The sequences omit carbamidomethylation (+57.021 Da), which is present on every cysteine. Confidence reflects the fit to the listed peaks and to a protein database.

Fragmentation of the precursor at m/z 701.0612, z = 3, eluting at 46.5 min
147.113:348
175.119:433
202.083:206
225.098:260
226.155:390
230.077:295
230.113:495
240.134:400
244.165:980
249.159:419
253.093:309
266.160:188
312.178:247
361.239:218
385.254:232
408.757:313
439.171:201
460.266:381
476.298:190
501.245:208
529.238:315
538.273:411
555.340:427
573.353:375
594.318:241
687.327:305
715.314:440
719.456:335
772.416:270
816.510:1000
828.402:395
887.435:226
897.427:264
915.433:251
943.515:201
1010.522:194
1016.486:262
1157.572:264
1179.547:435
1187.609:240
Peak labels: 147.11 y1 | 244.17 y2 | 719.46 y6 | 816.51 y7 | 408.76 y7²⁺ | 529.24 b4 | 715.31 b5 | 828.40 b6 | 915.43 b7 | 1157.57 b9 | 226.16 y2-H2O | 897.43 b7-H2O | 249.16 a2 | 501.25 a4 | 687.33 a5 | 225.10 int. DH-CO | 253.09 int. DH | 266.16 int. HK | 439.17 int. DHW | 460.27 int. KPPH | 476.30 int. PHKL | 573.35 int. PPHKL
Best candidate: YLDHWLSLEKPPHKLPK, probability 0.99
Elemental formula: C101H153N25O24
Error: +4.6 ppm
Bonds covered: 9 of 16
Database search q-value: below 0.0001
Source protein: phosphoenolpyruvate carboxykinase (GTP) (DPMN_174514, A0A9D4E6I1)
Species: Dreissena polymorpha
Observed mass: 2100.162 Da
Order not fixed by the main ion series: Y1-H4, L8-E9, P12-L15
Probably mixed in: TQVTAEYKYEDGACVPLR [z=3] - 175.12 y1 | 230.11 b2 | 385.25 y3 | 772.42 y7 | 887.44 y8 | 1016.49 y9 | 1179.55 y10

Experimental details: Origin (species): Dreissena polymorpha. The protease used was trypsin. The instrument in this experiment was Q Exactive.